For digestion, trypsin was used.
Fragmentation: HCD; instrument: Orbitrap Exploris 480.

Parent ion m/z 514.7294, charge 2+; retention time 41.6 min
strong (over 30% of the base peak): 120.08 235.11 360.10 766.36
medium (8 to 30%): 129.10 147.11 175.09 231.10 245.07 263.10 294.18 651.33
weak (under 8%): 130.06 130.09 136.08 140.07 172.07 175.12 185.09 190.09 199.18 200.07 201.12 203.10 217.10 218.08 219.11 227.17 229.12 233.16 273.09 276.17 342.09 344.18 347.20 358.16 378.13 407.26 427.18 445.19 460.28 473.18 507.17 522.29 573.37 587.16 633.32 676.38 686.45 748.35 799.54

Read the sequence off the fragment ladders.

Precursor: m/z 514.7294; charge: 2+; neutral mass: 1027.444 Da.

For the y series, read from the C-terminus and start from water plus a proton (19.018):
y1 147.11: +128.09 = K
y2 294.18: +147.07 = F
y3 407.26: +113.08 = L/I
y4 522.29: +115.03 = D
y5 651.33: +129.04 = E
y6 766.36: +115.03 = D
MH+ minus the last y ion: 262.09 = a gap that fits D + F, or M + M (order open)

The b-ion series, read from the N-terminus, with a start of 1.007 (one proton):
b2 263.10: +262.09 = a gap that fits D + F, or M + M (order open)
b3 378.13: +115.03 = D
b4 507.17: +129.04 = E

That gives (262.09 Da)DEDLFK; these steps do not settle the rest. Read L as L or I.

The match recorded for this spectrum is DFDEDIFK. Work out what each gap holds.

Gap 262.09 -> DF (262.095)
The whole peptide comes to 1027.450 Da, against 1027.444 measured.

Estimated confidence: secure, 99%
Matched peaks:
mz,ion
120.08,imm F
129.10,y1-H2O
130.09,y1-NH3
147.11,y1
201.12,internal DI-CO
229.12,internal DI
235.11,a2
245.07,internal DE
263.10,b2
276.17,y2-H2O
294.18,y2
342.09,internal DED-H2O
358.16,internal EDI
360.10,internal DED
378.13,b3
407.26,y3
473.18,internal DEDI
507.17,b4
522.29,y4
633.32,y5-H2O
651.33,y5
748.35,y6-H2O
766.36,y6
Probably mixed in: TEIIILATR (2+), giving b2 231.10, b3 344.18, y3 347.20, y4 460.28, y5 573.37, y6 686.45, y7 799.54